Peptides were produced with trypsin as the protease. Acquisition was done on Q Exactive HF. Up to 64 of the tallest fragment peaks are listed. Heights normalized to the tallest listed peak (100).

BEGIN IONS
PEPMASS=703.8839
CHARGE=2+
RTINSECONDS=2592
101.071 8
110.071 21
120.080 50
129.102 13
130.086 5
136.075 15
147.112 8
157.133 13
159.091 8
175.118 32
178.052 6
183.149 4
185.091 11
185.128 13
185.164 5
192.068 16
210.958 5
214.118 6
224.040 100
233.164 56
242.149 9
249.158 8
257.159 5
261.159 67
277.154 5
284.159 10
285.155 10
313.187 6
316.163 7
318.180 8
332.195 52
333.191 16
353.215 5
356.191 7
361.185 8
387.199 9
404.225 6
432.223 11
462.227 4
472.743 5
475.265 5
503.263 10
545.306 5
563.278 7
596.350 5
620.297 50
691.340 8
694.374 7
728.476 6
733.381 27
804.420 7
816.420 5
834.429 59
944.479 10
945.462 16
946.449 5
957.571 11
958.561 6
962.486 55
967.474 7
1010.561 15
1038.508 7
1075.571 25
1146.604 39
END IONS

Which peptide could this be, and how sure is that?
FLALQTLGTESAR
Certainty: confident, 99%
Runners-up: none found

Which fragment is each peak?
261.159  b2
834.429  y8
233.164  a2
962.486  y9
332.195  b3
620.297  y6
120.080  F immonium
1146.604  y11
175.118  y1
733.381  y7
1075.571  y10
945.462  y9-NH3
333.191  y3
157.133  LA-CO internal
185.128  LA internal
944.479  y9-H2O
242.149  LQ internal
101.071  Q immonium
563.278  y5
316.163  y3-NH3
313.187  ALQ internal
816.420  y8-H2O
472.743  y9-H2O^2+
462.227  y4

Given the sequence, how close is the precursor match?
Calculated m/z: 703.8855; error: -2.3 ppm.

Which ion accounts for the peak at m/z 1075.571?
That peak, m/z 1075.571, is y10: the last 10 residues (LQTLGTESAR), charge 1+.

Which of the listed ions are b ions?
b2 and b3.